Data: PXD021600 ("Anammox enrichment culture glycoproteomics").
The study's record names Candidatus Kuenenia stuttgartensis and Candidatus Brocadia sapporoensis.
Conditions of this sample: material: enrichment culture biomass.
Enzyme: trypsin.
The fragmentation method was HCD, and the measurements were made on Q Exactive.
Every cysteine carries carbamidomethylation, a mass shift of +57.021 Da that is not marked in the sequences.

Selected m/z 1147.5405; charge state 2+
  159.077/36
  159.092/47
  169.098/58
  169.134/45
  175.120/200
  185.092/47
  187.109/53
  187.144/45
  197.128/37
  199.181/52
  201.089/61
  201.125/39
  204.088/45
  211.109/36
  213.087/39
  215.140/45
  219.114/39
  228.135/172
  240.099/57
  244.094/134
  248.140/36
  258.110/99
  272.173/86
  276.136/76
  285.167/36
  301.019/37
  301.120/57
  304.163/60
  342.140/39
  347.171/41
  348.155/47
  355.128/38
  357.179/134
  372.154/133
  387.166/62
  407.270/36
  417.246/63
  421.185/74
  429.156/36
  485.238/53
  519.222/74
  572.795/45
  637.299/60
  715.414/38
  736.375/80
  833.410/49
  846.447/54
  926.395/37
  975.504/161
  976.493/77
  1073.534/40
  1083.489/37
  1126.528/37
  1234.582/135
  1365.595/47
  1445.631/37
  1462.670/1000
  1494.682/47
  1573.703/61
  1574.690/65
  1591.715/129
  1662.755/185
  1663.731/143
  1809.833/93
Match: INEQFAEPMSGDEMNALIER
Est. probability: 90%
PTMs: none
Chemical formula: C96H152N26O35S2
Theoretical neutral mass: 2293.0355 Da
Bonds covered: 13 of 19
Protein match: Energy-dependent translational throttle protein EttA (oleB, Q1Q5R4)
Taxon: Kuenenia stuttgartiensis
Order taken from the database: I1-N2, P8-M9, S10-D12, N15-L17
Ion assignments: 175.120 [y1]; 201.089 [internal AE]; 211.109 [b2-NH3]; 219.114 [internal FA]; 228.135 [b2]; 240.099 [internal EQ-H2O]; 244.094 [internal NE]; 248.140 [internal QF-CO]; 258.110 [internal EQ]; 276.136 [internal QF]; 304.163 [y2]; 347.171 [internal QFA]; 348.155 [internal FAE]; 357.179 [b3]; 372.154 [internal NEQ]; 417.246 [y3]; 485.238 [b4]; 519.222 [internal NEQF]; 715.414 [y6]; 846.447 [y7]; 975.504 [y8]; 1234.582 [y11]; 1462.670 [y13]; 1573.703 [y14-H2O]; 1574.690 [y14-NH3]; 1591.715 [y14]; 1662.755 [y15]; 1809.833 [y16]